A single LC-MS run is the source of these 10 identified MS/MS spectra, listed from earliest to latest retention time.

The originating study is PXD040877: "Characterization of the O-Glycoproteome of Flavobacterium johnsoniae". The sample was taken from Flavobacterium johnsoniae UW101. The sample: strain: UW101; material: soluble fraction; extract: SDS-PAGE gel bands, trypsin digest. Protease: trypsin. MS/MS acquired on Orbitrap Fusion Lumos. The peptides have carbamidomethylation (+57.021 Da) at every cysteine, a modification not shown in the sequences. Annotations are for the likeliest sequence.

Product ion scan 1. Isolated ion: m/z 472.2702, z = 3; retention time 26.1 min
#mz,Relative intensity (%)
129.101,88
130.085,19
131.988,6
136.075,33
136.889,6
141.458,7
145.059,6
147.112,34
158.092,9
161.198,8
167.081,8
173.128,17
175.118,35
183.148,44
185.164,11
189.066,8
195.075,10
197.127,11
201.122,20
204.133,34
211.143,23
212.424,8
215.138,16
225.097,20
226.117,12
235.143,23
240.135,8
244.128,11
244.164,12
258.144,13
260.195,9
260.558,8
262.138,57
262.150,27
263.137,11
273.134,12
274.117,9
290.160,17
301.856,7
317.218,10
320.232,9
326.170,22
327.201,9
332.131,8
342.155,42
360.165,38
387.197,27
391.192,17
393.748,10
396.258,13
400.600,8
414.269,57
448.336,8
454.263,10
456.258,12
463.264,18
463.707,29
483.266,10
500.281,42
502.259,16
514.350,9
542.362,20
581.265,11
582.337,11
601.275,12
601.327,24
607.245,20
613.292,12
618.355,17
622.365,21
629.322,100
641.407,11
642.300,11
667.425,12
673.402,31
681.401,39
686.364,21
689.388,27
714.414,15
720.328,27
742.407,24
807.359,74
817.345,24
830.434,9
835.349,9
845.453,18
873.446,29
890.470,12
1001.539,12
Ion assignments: 147.112 (y(1)), 204.133 (y(2)), 317.218 (y(3)), 414.269 (y(4)), 542.362 (y(5)), 673.402 (y(6)), 393.748 (y(7)²⁺), 387.197 (b(3)), 500.281 (b(4)), 629.322 (b(5)), 742.407 (b(6)), 873.446 (b(7)), 1001.539 (b(8)), 129.101 (y(1)-H2O), 130.085 (y(1)-NH3), 396.258 (y(4)-H2O), 601.327 (a(5)), 714.414 (a(6)), 845.453 (a(7))
Leading candidate: RETLEIMKPIGK
Confidence: 0.99
Alternatives: none in contention

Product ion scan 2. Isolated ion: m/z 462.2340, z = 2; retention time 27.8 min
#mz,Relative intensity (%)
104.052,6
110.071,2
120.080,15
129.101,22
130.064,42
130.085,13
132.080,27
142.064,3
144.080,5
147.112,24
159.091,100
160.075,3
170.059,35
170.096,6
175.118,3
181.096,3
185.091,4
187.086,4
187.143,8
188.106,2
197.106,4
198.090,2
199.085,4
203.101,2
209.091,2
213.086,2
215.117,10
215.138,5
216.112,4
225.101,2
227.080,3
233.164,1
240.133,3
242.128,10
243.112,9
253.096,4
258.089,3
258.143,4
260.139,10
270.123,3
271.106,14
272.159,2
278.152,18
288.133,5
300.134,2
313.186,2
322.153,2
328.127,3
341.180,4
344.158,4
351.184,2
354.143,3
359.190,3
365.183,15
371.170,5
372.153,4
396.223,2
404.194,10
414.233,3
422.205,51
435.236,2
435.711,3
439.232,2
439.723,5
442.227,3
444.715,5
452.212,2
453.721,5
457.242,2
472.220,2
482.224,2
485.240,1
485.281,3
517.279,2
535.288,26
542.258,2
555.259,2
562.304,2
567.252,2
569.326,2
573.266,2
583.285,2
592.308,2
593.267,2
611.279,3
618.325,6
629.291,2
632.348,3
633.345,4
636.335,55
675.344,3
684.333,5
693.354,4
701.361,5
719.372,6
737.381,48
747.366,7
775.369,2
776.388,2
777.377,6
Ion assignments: 147.112 (y(1)), 278.152 (y(2)), 365.183 (y(3)), 422.205 (y(4)), 535.288 (y(5)), 636.335 (y(6)), 737.381 (y(7)), 288.133 (b(2)), 129.101 (y(1)-H2O), 130.085 (y(1)-NH3), 404.194 (y(4)-H2O), 517.279 (y(5)-H2O), 618.325 (y(6)-H2O), 719.372 (y(7)-H2O), 270.123 (b(2)-H2O), 371.170 (b(3)-H2O), 260.139 (a(2)), 453.721 (prec-NH3²⁺), 185.091 (int TT-H2O), 187.143 (int TI-CO), 203.101 (int TT), 215.138 (int TI), 240.133 (int IGS-H2O), 258.143 (int IGS), 272.159 (int TIG), 359.190 (int TIGS), 104.052 (M immonium), 159.091 (W immonium)
Leading candidate: WTTIGSMK
Confidence: 0.99
Alternatives: none in contention

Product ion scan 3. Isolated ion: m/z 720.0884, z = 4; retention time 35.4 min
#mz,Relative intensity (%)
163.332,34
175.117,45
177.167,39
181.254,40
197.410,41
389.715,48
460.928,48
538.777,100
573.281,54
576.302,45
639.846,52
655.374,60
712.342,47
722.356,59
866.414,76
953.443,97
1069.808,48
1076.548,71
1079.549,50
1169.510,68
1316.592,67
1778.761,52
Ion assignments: 722.356 (y(6)), 866.414 (y(8)), 953.443 (y(9)), 1169.510 (y(11)), 1316.592 (y(12)), 1076.548 (b(9)), 538.777 (b(9)²⁺)
Leading candidate: KLDLPHDWAVEQEFSESGSFSHGFK
Confidence: 0.90
Alternatives: none in contention

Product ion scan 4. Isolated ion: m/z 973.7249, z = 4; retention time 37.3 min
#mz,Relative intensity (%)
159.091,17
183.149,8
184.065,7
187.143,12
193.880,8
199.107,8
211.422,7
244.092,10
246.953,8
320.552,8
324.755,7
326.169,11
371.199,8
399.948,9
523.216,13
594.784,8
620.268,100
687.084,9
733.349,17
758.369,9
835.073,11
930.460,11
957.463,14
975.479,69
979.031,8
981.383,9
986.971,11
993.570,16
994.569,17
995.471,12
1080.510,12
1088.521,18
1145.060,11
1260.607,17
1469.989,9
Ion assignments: 523.216 (y(4)), 620.268 (y(5)), 733.349 (y(6)), 975.479 (y(8)), 1260.607 (y(11)), 995.471 (b(17)²⁺), 1088.521 (b(18)²⁺), 1145.060 (b(19)²⁺), 957.463 (y(8)-H2O), 986.971 (b(17)-NH3²⁺), 159.091 (W immonium)
Leading candidate: KPIVFISHM(+15.99)EHHSNQTSWLETIADVEIIPSCEK
Confidence: 0.90
Alternatives: none in contention

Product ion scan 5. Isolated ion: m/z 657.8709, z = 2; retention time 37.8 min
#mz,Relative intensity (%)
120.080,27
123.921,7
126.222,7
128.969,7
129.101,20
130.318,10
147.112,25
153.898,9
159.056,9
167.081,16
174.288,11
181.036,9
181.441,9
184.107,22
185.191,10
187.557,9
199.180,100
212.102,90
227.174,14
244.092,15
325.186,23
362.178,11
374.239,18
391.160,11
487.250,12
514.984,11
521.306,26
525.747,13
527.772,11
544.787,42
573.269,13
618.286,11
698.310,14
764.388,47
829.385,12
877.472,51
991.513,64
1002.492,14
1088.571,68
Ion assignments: 147.112 (y(1)), 374.239 (y(3)), 521.306 (y(4)), 764.388 (y(6)), 877.472 (y(7)), 991.513 (y(8)), 1088.571 (y(9)), 544.787 (y(9)²⁺), 227.174 (b(2)), 129.101 (y(1)-H2O), 199.180 (a(2)), 184.107 (int PN-CO), 212.102 (int PN), 244.092 (int NE), 325.186 (int IPN), 391.160 (int NEF), 120.080 (F immonium)
Leading candidate: IIPNLNEFNIK
Confidence: 0.99
Alternatives: none in contention

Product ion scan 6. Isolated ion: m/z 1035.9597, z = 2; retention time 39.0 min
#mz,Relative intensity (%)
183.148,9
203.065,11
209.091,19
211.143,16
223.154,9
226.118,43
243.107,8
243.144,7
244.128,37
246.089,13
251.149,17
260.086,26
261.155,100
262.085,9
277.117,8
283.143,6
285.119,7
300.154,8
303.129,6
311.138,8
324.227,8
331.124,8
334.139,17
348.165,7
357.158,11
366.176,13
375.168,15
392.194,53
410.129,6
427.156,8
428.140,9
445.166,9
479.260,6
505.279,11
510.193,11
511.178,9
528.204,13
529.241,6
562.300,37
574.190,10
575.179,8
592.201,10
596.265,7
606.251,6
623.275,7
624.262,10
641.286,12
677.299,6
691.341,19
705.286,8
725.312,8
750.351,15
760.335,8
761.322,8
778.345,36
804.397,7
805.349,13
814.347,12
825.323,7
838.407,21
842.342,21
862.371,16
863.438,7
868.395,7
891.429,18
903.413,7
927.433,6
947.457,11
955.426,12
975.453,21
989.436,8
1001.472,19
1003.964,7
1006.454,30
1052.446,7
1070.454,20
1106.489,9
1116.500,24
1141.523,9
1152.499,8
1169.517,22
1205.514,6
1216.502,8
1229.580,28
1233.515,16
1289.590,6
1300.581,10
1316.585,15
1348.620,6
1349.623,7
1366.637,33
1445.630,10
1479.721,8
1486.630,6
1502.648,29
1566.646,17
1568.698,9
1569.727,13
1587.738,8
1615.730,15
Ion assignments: 261.155 (y(2)), 392.194 (y(3)), 505.279 (y(4)), 562.300 (y(5)), 691.341 (y(6)), 838.407 (y(7)), 1001.472 (y(8)), 1116.500 (y(9)), 1229.580 (y(10)), 1366.637 (y(11)), 1479.721 (y(12)), 203.065 (b(2)), 260.086 (b(3)), 331.124 (b(4)), 445.166 (b(5)), 592.201 (b(6)), 705.286 (b(7)), 842.342 (b(8)), 955.426 (b(9)), 1070.454 (b(10)), 1233.515 (b(11)), 1566.646 (b(14)), 243.144 (y(2)-H2O), 244.128 (y(2)-NH3), 375.168 (y(3)-NH3), 1348.620 (y(11)-H2O), 1349.623 (y(11)-NH3), 427.156 (b(5)-H2O), 428.140 (b(5)-NH3), 528.204 (b(6)-CH4SO), 574.190 (b(6)-H2O), 575.179 (b(6)-NH3), 641.286 (b(7)-CH4SO), 778.345 (b(8)-CH4SO), 825.323 (b(8)-NH3), 891.429 (b(9)-CH4SO), 1006.454 (b(10)-CH4SO), 1052.446 (b(10)-H2O), 1169.517 (b(11)-CH4SO), 1316.585 (b(12)-CH4SO), 1445.630 (b(13)-CH4SO), 1502.648 (b(14)-CH4SO), 1615.730 (b(15)-CH4SO), 303.129 (a(4)), 814.347 (a(8)), 927.433 (a(9)), 1205.514 (a(11)), 1003.964 (prec-CH4SO²⁺), 223.154 (int LH-CO), 243.107 (int GAN), 246.089 (int MN), 251.149 (int LH), 262.085 (int NM(+15.99)), 277.117 (int FE), 283.143 (int YF-CO), 300.154 (int EGL), 311.138 (int YF), 334.139 (int FEG), 366.176 (int HLD), 479.260 (int LHLD), 529.241 (int HLDY)
Leading candidate: SDGANM(+15.99)LHLDYFEGLMNK
Confidence: 0.99
Alternatives: none in contention

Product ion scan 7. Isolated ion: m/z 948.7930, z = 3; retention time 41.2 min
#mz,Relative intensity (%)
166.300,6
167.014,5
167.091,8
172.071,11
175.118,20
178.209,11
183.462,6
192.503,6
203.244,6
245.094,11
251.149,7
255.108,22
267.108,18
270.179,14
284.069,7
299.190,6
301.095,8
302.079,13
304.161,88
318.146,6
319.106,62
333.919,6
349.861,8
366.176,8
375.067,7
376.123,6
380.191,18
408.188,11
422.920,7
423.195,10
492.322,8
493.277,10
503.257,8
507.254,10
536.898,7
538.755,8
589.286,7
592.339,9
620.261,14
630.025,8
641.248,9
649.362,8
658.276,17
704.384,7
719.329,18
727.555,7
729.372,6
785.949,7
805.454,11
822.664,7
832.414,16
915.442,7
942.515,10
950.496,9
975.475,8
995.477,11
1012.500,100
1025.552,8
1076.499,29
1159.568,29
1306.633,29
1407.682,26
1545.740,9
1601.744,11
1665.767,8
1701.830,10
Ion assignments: 175.118 (y(1)), 304.161 (y(2)), 620.261 (y(5)), 719.329 (y(6)), 832.414 (y(7)), 1076.499 (y(9)), 538.755 (y(9)²⁺), 1665.767 (y(14)), 172.071 (b(2)), 319.106 (b(3)), 1012.500 (y(9)-CH4SO), 1159.568 (y(10)-CH4SO), 1306.633 (y(11)-CH4SO), 1407.682 (y(12)-CH4SO), 255.108 (b(3)-CH4SO), 301.095 (b(3)-H2O), 302.079 (b(3)-NH3), 270.179 (int IGV), 318.146 (int GM(+15.99)I), 366.176 (int HEV), 380.191 (int IHE), 423.195 (int HEVG), 493.277 (int IIHE)
Leading candidate: NGM(+15.99)IGVIIHEVGHTFFPM(+15.99)IVNSDER
Confidence: 0.90
Alternatives: none in contention

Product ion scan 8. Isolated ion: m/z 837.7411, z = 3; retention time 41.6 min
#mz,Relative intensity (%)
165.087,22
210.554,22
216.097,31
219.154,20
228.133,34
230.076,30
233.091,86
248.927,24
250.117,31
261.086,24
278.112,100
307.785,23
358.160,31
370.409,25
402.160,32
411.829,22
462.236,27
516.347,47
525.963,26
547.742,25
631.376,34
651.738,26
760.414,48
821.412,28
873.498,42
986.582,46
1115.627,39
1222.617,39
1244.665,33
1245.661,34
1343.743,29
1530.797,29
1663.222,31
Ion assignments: 516.347 (y(4)), 631.376 (y(5)), 760.414 (y(6)), 873.498 (y(7)), 986.582 (y(8)), 1115.627 (y(9)), 1244.665 (y(10)), 1343.743 (y(11)), 278.112 (b(2)), 261.086 (b(2)-NH3), 250.117 (a(2)), 216.097 (int SQ), 228.133 (int NL), 230.076 (int DN), 358.160 (int VEE), 402.160 (int SQAD), 1245.661 (y(10) isotope)
Leading candidate: YNFDNLSQADVEELIEDKLQK
Confidence: 0.90
Alternatives: none in contention

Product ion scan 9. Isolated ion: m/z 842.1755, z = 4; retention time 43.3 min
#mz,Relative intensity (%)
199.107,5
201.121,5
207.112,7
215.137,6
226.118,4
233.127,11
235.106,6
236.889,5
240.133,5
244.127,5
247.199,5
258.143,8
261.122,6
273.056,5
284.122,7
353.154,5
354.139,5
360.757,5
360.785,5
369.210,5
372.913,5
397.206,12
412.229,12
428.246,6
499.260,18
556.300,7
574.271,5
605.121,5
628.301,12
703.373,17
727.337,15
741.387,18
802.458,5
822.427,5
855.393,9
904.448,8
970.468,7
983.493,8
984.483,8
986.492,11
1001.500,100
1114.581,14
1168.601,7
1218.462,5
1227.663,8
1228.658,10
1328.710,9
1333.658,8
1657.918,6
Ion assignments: 412.229 (y(3)), 499.260 (y(4)), 628.301 (y(5)), 741.387 (y(6)), 904.448 (y(7)), 1001.500 (y(8)), 1114.581 (y(9)), 1227.663 (y(10)), 1328.710 (y(11)), 428.246 (b(4)), 556.300 (b(5)), 703.373 (b(6)), 986.492 (b(9)), 1333.658 (b(12)), 258.143 (y(2)-NH3), 983.493 (y(8)-H2O), 984.483 (y(8)-NH3), 1168.601 (b(11)-H2O), 201.121 (a(2)), 207.112 (int SF-CO), 215.137 (int TL), 233.127 (int PY-CO), 235.106 (int SF), 244.127 (int DK), 261.122 (int PY), 284.122 (int PEG), 353.154 (int SHQ), 354.139 (int ESH), 397.206 (int PEGI), 727.337 (int PYIESH), 1228.658 (y(10) isotope)
Leading candidate: IDKAQFPEGISFIDGGTGGFTLIPYIESHQK
Confidence: 0.90
Alternatives: none in contention

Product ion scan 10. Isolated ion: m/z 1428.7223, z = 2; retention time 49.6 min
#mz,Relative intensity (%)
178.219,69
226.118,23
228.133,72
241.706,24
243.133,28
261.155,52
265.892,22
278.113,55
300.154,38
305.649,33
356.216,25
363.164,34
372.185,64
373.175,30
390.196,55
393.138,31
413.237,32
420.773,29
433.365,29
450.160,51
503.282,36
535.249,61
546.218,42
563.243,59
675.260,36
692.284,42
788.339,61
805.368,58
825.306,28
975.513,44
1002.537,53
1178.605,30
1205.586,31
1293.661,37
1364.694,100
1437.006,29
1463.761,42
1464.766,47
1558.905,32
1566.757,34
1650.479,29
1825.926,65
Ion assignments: 261.155 (y(2)), 390.196 (y(3)), 503.282 (y(4)), 1002.537 (y(8)), 1293.661 (y(10)), 1364.694 (y(11)), 1463.761 (y(12)), 1825.926 (y(15)), 228.133 (b(2)), 563.243 (b(5)), 805.368 (b(7)), 372.185 (y(3)-H2O), 373.175 (y(3)-NH3), 546.218 (b(5)-NH3), 788.339 (b(7)-NH3), 535.249 (a(5)), 243.133 (int IE), 278.113 (int NY), 300.154 (int GIE), 356.216 (int IEI), 363.164 (int TNF), 393.138 (int NYD), 413.237 (int GIEI), 450.160 (int NYDG), 1464.766 (y(12) isotope)
Leading candidate: INYDGIEIITNFVAQYKEELIENK
Confidence: 0.90
Alternatives: none in contention